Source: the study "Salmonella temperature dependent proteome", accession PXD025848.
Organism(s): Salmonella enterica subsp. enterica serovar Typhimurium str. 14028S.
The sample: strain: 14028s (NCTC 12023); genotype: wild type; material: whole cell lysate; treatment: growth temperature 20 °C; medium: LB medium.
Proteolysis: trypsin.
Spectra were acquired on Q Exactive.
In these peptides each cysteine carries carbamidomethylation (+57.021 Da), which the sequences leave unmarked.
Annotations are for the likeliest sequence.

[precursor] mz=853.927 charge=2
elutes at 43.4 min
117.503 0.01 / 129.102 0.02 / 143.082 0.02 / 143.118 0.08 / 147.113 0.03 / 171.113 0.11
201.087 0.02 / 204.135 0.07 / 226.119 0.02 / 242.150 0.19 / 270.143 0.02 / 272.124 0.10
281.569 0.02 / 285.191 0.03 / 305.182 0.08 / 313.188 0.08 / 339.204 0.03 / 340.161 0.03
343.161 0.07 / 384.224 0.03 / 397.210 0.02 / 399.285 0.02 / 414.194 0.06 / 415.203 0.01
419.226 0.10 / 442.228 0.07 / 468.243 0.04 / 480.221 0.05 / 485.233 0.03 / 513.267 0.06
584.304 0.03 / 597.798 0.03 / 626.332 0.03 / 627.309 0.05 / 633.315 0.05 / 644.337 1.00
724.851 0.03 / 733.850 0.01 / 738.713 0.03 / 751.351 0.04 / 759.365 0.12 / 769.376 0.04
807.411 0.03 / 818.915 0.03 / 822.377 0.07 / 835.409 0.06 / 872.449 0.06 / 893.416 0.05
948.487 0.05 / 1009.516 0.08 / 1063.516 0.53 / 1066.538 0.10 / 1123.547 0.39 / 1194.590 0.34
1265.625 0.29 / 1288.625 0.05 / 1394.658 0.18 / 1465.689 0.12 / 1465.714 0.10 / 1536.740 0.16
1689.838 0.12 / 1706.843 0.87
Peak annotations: {"y1-H2O": 129.102, "internal AA": 143.082, "a2": 143.118, "y1": 147.113, "b2": 171.113, "internal AE": 201.087, "y2": 204.135, "internal PQ": 226.119, "b3": 242.150, "internal AAE": 272.124, "a4": 285.191, "y3": 305.182, "b4": 313.188, "internal PQN": 340.161, "internal AAEA": 343.161, "y4": 419.226, "b5": 442.228, "b6": 513.267, "b7": 584.304, "y12²⁺": 597.798, "y6-H2O": 626.332, "y6-NH3": 627.309, "y13²⁺": 633.315, "y6": 644.337, "y15-NH3²⁺": 724.851, "y7": 759.365, "a10": 807.411, "b10": 835.409, "y8": 872.449, "b11": 948.487, "y9": 1009.516, "b12": 1063.516, "y10": 1066.538, "y11": 1123.547, "y12": 1194.590, "y13": 1265.625, "b14": 1288.625, "y14": 1394.658, "y15": 1465.714, "y16": 1536.740, "precursor": 1706.843}
Candidate sequences: {"AVAAEAAGGHLDPQNTGK": 0.99}
PTMs: none
Calculated mass: 1705.8384 Da
Bonds covered: 15 of 17
Residues the ladder does not order: A1-V2, P13-Q14